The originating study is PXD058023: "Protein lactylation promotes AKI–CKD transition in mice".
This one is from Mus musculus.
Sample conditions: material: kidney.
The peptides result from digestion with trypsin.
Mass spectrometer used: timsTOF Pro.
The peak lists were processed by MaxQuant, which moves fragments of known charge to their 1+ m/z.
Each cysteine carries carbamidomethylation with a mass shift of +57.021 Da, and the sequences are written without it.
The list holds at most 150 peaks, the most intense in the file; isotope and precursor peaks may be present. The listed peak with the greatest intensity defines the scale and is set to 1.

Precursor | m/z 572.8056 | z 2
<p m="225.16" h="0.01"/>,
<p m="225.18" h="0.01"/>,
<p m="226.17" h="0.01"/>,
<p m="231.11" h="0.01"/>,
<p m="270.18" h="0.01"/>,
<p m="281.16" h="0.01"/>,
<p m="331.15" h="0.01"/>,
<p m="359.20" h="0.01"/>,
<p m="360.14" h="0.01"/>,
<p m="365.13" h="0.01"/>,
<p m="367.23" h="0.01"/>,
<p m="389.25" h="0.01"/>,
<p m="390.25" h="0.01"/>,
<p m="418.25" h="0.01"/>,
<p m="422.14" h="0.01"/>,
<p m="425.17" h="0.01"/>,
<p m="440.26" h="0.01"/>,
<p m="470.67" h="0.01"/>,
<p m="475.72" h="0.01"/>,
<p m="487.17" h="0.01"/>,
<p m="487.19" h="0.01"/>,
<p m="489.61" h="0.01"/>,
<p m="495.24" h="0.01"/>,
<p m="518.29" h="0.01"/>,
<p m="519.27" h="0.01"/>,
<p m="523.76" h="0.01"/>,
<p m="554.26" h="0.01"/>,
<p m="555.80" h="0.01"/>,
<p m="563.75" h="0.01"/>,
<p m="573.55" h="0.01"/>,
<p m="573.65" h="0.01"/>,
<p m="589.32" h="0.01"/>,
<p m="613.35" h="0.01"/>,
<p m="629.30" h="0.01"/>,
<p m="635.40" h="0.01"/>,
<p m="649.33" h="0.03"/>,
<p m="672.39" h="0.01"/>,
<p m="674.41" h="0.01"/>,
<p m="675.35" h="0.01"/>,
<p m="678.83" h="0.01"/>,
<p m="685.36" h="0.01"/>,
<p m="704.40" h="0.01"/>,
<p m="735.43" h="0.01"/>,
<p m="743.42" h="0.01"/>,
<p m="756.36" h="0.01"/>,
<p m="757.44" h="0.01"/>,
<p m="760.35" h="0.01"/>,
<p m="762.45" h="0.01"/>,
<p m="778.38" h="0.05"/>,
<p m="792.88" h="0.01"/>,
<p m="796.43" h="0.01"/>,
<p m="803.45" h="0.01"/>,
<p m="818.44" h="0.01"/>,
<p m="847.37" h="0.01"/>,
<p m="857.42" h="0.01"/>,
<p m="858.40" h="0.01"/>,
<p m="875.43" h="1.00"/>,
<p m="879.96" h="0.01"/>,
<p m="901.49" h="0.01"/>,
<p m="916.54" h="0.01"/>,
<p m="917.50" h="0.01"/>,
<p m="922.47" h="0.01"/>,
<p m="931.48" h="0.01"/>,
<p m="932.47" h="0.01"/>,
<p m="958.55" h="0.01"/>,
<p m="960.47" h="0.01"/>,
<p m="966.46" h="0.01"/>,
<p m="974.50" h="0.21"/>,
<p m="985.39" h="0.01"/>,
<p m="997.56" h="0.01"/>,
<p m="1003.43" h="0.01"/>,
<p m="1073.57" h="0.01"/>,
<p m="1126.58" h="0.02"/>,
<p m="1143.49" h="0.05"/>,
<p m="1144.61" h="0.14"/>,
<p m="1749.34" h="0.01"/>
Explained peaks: 389.25 -> y2 +K(+86.04)R, 518.29 -> y3 +E, 649.33 -> y4 +M, 778.38 -> y5 +E, 875.43 -> y6 +P, 974.50 -> y7 +V, 1073.57 -> y8 +V, 270.18 -> b3 +AVV, 367.23 -> b4 +P, 756.36 -> b7 +EME, 857.42 -> y6-18, 858.40 -> y6-17, 1144.61 -> precursor
Interpretation: AVVPEMEK(+86.04)R [90%]
Modified residues: hydroxyisobutyrylation on K8; Monoisotopic mass: 1143.5958 Da; Error: +0.7 ppm; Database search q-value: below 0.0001; Measured neutral mass: 1143.597 Da; Order taken from the database: K8-R9